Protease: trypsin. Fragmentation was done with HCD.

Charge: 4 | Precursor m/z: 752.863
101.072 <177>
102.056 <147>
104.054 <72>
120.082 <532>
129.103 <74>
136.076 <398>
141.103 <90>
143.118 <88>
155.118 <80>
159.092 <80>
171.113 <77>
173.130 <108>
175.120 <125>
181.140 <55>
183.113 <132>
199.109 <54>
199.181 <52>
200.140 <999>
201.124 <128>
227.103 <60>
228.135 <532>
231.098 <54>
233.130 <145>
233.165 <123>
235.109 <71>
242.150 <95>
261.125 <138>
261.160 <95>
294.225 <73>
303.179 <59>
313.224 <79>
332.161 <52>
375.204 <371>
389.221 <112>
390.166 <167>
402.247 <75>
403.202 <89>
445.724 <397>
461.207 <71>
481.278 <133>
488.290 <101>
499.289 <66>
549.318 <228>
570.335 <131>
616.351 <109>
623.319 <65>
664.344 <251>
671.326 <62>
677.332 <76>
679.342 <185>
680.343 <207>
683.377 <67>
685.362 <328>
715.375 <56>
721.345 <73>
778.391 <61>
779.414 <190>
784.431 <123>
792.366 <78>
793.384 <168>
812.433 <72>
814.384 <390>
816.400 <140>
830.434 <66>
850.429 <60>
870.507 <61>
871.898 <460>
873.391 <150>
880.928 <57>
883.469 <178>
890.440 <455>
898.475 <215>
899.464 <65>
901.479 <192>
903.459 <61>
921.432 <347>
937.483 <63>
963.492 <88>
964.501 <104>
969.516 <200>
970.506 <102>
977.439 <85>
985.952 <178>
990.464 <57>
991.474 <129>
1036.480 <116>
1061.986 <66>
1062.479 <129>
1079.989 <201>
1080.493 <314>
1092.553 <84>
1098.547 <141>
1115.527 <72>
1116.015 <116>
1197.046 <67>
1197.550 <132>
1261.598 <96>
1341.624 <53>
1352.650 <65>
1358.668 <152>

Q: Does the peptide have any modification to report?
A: No, none.

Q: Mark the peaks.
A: {"175.120": "y(1) +R", "303.179": "y(2) +Q", "402.247": "y(3) +V", "549.318": "y(4) +F", "664.344": "y(5) +D", "793.384": "y(6) +E", "890.440": "y(7) +P", "445.724": "y(7)(2+)", "721.345": "y(11)(2+)", "814.384": "y(13)(2+) +GE", "871.898": "y(14)(2+) +D", "921.432": "y(15)(2+) +V", "985.952": "y(16)(2+) +E", "1036.480": "y(17)(2+) +T", "1079.989": "y(18)(2+) +S", "1197.046": "y(20)(2+) +YA", "228.135": "b(2) +NI", "375.204": "b(3) +F", "488.290": "b(4) +L", "616.351": "b(5) +Q", "779.414": "b(6) +Y", "937.483": "b(8) +AS", "977.439": "y(16)-NH3(2+)", "200.140": "a(2)", "199.109": "internal-TP", "227.103": "internal-PE", "231.098": "internal-TE", "233.165": "internal-IF-CO", "235.109": "internal-YA", "242.150": "internal-LQ", "261.160": "internal-IF", "389.221": "internal-FLQ", "101.072": "imm. Q", "102.056": "imm. E", "104.054": "imm. M", "120.082": "imm. F", "136.076": "imm. Y", "1080.493": "y(18)(2+) M+1", "1197.550": "y(20)(2+) M+1"}

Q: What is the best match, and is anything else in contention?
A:
* NIFLQYASTEVDGERYMTPEDFVQR 99%
Further peaks fit a co-eluting peptide: VAGLGTPSFAPYEANVDFEIR/3 at m/z 751.72, with b(2) 171.113, b(6) 499.289, y(5) 679.342, b(8) 683.377, b(10) 901.479, y(8) 963.492, y(11) 1352.650